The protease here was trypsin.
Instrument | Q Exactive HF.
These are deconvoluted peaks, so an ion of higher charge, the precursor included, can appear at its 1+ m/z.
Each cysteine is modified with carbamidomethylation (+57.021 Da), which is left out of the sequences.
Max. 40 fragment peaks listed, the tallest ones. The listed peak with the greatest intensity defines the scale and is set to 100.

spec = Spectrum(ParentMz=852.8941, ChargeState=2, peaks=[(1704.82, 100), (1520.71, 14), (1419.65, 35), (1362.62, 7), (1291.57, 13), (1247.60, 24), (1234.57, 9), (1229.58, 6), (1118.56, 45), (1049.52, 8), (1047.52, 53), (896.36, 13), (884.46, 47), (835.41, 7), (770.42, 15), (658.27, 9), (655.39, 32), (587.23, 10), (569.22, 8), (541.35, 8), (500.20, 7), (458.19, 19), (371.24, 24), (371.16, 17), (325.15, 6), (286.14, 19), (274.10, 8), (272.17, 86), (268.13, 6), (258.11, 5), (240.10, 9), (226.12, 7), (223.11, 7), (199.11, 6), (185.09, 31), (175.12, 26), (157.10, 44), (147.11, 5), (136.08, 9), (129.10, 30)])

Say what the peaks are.
175.12 y1, 272.17 y2, 371.24 y3, 541.35 y5, 655.39 y6, 770.42 y7, 884.46 y8, 1047.52 y9, 1118.56 y10, 1247.60 y11, 1362.62 y12, 1419.65 y13, 1520.71 y14, 185.09 b2, 286.14 b3, 458.19 b5, 587.23 b6, 658.27 b7, 268.13 b3-H2O, 325.15 b4-H2O, 569.22 b6-H2O, 157.10 a2, 199.11 int(PT), 274.10 int(TGD), 371.16 int(PTGD), 500.20 int(PTGDE), 136.08 imm Y

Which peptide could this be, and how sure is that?
SPTGDEAYNDNGLVPR
Assignment confidence: very high

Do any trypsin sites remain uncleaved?
No, none.

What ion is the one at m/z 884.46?
What appears at m/z 884.46 is y8, namely the last 8 residues (NDNGLVPR), charge 1+.